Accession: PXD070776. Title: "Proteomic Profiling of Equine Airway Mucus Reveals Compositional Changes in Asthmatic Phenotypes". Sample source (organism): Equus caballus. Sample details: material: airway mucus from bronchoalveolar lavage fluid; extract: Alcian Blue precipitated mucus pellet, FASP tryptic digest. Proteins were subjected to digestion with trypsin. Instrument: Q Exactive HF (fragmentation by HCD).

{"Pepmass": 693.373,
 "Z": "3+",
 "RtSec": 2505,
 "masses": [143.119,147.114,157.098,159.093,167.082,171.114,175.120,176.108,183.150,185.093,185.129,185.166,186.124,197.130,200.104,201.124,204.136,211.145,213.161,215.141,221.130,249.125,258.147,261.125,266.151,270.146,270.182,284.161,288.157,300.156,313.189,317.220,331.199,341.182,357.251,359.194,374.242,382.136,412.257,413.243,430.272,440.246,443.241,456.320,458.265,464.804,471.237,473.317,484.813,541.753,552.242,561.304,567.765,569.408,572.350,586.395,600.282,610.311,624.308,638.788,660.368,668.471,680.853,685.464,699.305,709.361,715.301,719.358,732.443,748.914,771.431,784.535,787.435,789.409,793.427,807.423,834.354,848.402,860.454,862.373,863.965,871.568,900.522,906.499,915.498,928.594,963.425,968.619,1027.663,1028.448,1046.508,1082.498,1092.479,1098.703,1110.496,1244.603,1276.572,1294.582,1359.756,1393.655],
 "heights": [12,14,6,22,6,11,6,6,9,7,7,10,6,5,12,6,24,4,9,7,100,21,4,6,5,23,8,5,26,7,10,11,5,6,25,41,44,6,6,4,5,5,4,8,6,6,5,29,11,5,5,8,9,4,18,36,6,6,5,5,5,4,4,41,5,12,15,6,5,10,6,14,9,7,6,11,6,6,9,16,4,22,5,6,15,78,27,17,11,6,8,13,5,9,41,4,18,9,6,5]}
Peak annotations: 147.114 [y1] | 204.136 [y2] | 317.220 [y3] | 374.242 [y4] | 586.395 [y6] | 685.464 [y7] | 784.535 [y8] | 871.568 [y9] | 968.619 [y10] | 484.813 [y10++] | 1359.756 [y13] | 748.914 [y14++] | 915.498 [y17++] | 249.125 [b2] | 719.358 [b6] | 848.402 [b7] | 963.425 [b8] | 1110.496 [b9] | 1294.582 [b11] | 1393.655 [b12] | 186.124 [y2-H2O] | 906.499 [y17-H2O++] | 1092.479 [b9-H2O] | 1276.572 [b11-H2O] | 638.788 [b11-H2O++] | 221.130 [a2] | 1082.498 [a9] | 143.119 [internal-GL-CO] | 157.098 [internal-VG] | 167.082 [internal-PS-H2O] | 171.114 [internal-GL] | 185.093 [internal-PS] | 185.166 [internal-VL-CO] | 213.161 [internal-VL] | 266.151 [internal-PSV-H2O] | 270.182 [internal-LVG] | 284.161 [internal-PSV] | 382.136 [internal-HED] | 471.237 [internal-YGLH]
Top hit: TFYGLHEDFPSVVLVGLGK
Probability: 0.99
Alternatives: none
Modifications: none
Elemental formula: C99H148N22O27
Calculated monoisotopic mass: 2077.0884 Da
Share of listed intensity explained: 50%
Bonds covered: 14 of 18
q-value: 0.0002
Protein: Cytosol aminopeptidase (LAP3, A0A3Q2HRL1)
Species: Equus caballus
Observed mass: 2077.097 Da
Residues whose order the peaks leave open: T1-F2, Y3-L5, L14-V15
Another precursor seems to contribute: SSLAVPYVIVPLK/2 at m/z 693.43, with 288.157 [b3] | 357.251 [y3] | 359.194 [b4] | 456.320 [y4] | 458.265 [b5] | 569.408 [y5] | 668.471 [y6] | 928.594 [y8] | 1027.663 [y9] | 1098.703 [y10]